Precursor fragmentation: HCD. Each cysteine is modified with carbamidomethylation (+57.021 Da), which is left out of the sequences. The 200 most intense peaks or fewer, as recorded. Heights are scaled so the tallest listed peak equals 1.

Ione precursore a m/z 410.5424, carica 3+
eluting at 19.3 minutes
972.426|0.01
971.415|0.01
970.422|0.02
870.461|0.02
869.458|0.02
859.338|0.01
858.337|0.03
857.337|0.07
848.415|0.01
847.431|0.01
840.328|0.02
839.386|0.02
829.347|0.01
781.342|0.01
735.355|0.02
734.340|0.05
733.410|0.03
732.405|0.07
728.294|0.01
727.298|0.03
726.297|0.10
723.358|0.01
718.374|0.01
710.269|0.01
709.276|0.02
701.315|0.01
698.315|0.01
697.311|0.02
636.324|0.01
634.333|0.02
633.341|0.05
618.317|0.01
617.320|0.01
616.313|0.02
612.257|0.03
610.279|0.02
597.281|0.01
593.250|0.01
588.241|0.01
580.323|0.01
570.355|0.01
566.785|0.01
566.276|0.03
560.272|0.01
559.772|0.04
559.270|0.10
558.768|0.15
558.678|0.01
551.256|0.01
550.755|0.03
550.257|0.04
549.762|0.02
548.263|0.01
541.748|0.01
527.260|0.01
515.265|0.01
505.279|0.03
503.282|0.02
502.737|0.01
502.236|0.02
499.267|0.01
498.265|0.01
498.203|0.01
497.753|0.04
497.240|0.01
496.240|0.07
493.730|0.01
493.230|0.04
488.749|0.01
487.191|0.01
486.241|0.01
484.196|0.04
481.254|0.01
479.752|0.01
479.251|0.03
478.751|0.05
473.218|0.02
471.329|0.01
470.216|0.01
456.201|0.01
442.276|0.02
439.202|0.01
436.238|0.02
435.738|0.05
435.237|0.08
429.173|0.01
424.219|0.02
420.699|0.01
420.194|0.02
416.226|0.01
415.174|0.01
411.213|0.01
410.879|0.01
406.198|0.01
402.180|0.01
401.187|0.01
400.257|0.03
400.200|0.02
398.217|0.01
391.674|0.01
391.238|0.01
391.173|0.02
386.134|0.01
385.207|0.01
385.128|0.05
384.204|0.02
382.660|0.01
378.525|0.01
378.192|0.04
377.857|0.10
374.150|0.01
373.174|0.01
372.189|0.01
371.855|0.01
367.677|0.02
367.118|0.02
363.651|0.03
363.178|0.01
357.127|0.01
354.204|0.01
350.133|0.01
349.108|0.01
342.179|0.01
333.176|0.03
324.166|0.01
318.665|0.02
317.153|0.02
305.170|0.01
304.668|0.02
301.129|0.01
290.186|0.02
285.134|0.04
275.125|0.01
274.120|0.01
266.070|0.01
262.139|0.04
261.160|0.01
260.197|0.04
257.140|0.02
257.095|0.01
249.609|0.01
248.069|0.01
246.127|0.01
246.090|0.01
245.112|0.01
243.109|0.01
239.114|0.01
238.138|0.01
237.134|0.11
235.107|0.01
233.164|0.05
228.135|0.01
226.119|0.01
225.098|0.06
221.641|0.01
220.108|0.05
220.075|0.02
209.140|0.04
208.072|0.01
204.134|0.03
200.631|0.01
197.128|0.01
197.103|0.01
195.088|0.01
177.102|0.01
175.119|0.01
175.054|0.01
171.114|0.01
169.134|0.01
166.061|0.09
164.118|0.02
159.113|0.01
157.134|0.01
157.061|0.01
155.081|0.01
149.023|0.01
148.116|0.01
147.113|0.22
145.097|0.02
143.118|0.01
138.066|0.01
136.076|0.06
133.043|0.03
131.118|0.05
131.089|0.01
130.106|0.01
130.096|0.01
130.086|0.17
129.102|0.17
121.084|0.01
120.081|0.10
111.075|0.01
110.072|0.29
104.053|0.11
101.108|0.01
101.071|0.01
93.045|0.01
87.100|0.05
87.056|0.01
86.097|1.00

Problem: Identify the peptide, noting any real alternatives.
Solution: {"ICSHVQNMIK": "99%"}

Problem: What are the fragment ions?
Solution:
86.097,imm. L/I
87.056,imm. N
87.100,imm. L/I M+1
101.071,imm. Q
101.108,imm. K
104.053,imm. M
110.072,imm. H
111.075,imm. H M+1
129.102,y_1-H2O
130.086,y_1-NH3
130.106,y_1-H2O M+1
131.089,y_1-NH3 M+1
133.043,imm. C(cam)
147.113,y_1
148.116,y_1 M+1
197.103,internal SH-CO
209.140,internal HV-CO
220.075,internal CS-CO
225.098,internal SH
228.135,internal VQ
237.134,internal HV
238.138,internal HV M+1
243.109,internal QN
246.090,internal NM
246.127,a_2
248.069,internal CS
249.609,b_4^2
260.197,y_2
274.120,b_2
324.166,internal SHV
342.179,internal VQN
367.118,internal CSH-H2O
374.150,internal QNM
385.128,internal CSH
386.134,internal CSH M+1
391.238,y_3
420.194,b_7^2
420.699,b_7^2 M+1
435.237,y_7^2
435.738,y_7^2 M+1
436.238,y_7^2 M+2
473.218,internal VQNM
478.751,y_8^2
479.251,y_8^2 M+1
479.752,y_8^2 M+2
484.196,internal CSHV
505.279,y_4
549.762,y_9-H2O^2
550.257,y_9-NH3^2
550.755,y_9-NH3^2 M+1
551.256,y_9-NH3^2 M+2
558.768,y_9^2
559.270,y_9^2 M+1
559.772,y_9^2 M+2
560.272,y_9^2 M+3
597.281,b_5
616.313,y_5-NH3
617.320,y_5-NH3 M+1
633.341,y_5
732.405,y_6
733.410,y_6 M+1
839.386,b_7
869.458,y_7
870.461,y_7 M+1
970.422,b_8

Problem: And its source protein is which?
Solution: Large ribosomal subunit protein uL6 (RPL9, P32969), residues 73 to 82.

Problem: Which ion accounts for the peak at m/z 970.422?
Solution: Identity of m/z 970.422: b_8 - the first 8 residues (ICSHVQNM), charge 1+.

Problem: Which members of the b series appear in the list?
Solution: b2, b4, b5, b7 and b8.

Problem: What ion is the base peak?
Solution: The peak at m/z 86.097 belongs to imm. L/I, i.e. the immonium ion of leucine or isoleucine.